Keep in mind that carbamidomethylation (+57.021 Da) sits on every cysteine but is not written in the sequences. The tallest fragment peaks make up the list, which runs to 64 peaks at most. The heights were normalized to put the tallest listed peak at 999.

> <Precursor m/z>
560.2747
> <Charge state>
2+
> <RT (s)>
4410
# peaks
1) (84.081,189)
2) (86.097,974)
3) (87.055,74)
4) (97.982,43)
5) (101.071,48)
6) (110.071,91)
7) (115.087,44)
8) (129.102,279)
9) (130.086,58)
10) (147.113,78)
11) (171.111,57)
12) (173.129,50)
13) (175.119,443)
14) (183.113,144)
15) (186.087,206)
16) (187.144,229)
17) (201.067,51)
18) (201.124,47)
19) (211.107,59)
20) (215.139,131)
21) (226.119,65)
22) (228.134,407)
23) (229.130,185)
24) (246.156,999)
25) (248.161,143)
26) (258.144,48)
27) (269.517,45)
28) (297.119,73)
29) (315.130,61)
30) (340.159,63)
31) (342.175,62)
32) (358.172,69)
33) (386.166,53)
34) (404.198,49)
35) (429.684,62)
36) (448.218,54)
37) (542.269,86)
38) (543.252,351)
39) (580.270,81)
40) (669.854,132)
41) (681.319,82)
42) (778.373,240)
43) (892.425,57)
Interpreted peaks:
147.11 y1 +K
248.16 y2 +T
580.27 y5 +GGW[Dioxidation]
681.32 y6 +T
778.37 y7 +P
228.13 b2 +LN
342.18 b3 +N
129.10 y1-H2O
130.09 y1-NH3
448.22 y3-H2O
211.11 b2-NH3
84.08 imm. K-NH3
86.10 imm. L/I
87.06 imm. N
Peptide: LNNPTGGW[Dioxidation]TK
How sure: probable, 90%
Modified residues: dioxidation on W8
Molecular formula: C48H74N14O17
Intensity explained: 41%
Bonds covered: 6 of 9
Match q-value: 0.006
Protein: Large ribosomal subunit protein uL30 (rpl-7, O01802)
Protein positions: 209-218
Organism: Caenorhabditis elegans
Neutral mass: 1118.535 Da
Stretches of unproven order: L1-N2, G6-W8

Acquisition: Biological source: Caenorhabditis elegans. Sample conditions: material: whole animals, neuronal proteins labelled by TurboID; genotype: pkc-1(nj3) loss of function; pan-neuronal TurboID; time: young adult; extract: streptavidin-enriched proteins, total peptides. The peptides come from proteins digested with trypsin. Instrument: Q Exactive HF (fragmentation by HCD).